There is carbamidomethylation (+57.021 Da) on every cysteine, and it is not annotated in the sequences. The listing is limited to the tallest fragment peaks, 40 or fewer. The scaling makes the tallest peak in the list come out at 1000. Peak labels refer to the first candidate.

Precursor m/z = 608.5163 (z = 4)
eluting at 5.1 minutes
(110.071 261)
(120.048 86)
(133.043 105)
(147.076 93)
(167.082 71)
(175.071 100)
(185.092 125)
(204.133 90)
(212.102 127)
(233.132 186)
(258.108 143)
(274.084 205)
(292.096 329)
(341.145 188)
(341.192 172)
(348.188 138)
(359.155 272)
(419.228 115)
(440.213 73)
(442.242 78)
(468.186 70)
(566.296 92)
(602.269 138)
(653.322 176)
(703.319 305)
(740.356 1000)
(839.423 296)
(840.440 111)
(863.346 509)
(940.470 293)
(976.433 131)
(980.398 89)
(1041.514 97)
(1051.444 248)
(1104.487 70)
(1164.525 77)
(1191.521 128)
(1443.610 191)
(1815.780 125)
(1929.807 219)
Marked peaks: 204.133 (y2), 341.192 (y3), 442.242 (y4), 602.269 (y5), 703.319 (y6), 863.346 (y7), 976.433 (y8), 1104.487 (y10), 1191.521 (y11), 1443.610 (y13), 1815.780 (y17), 1929.807 (y18), 292.096 (b3), 274.084 (b3-18), 212.102 (PN internal), 110.071 (imm. H), 133.043 (imm. C(cam))
Call: GSM(+15.99)IPNGESVHDSGAICTCTHGK
How sure: firm, 99%
Other candidates: none in contention
Molecular formula: C96H155N31O37S3
Bond coverage: 13 of 22
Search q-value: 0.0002
Precursor neutral mass: 2430.036 Da
Order not fixed by the main ion series: G1-M3, I4-P5, G7-V10, H11-D12, G14-A15, G22-K23

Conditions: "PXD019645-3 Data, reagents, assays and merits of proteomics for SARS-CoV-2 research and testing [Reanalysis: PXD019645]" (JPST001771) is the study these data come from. Sample details: material: cells. The protein sample was treated with trypsin for digestion. Mass spectrometer used: Orbitrap Fusion Lumos.